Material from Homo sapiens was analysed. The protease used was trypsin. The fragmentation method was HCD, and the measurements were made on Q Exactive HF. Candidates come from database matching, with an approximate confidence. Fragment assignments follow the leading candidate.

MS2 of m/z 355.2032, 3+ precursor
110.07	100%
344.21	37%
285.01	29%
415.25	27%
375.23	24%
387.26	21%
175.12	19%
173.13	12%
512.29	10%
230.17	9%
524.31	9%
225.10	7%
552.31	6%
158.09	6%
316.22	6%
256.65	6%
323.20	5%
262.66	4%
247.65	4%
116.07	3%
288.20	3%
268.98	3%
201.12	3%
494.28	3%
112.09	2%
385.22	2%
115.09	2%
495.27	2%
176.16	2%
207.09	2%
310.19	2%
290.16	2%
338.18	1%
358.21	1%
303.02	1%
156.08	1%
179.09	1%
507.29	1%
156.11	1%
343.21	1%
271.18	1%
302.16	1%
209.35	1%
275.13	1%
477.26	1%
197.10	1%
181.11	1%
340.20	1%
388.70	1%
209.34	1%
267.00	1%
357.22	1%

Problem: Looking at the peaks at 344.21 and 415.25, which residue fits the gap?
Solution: The spacing comes out at 71.04. That corresponds to alanine (A), residue mass 71.04.

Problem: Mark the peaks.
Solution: y1 175.12, y2 288.20, y3 375.23, y4 512.29, y4++ 256.65, b1 344.21, b2 415.25, b3 552.31, b5++ 388.70, y1-NH3 158.09, y2-NH3 271.18, y3-H2O 357.22, y3-NH3 358.21, y4-H2O 494.28, y4-NH3 495.27, y4-H2O++ 247.65, a1 316.22, a2 387.26, a3 524.31, internal-SI-CO 173.13, internal-HS-CO 197.10, internal-SI 201.12, internal-HS-H2O 207.09, internal-HS 225.10, internal-HH 275.13, internal-HSI 338.18, H immonium 110.07, R-NH3 immonium 112.09, intact tag 230.17

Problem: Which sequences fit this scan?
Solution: [+229.1629]-NAHHSIR - 0.99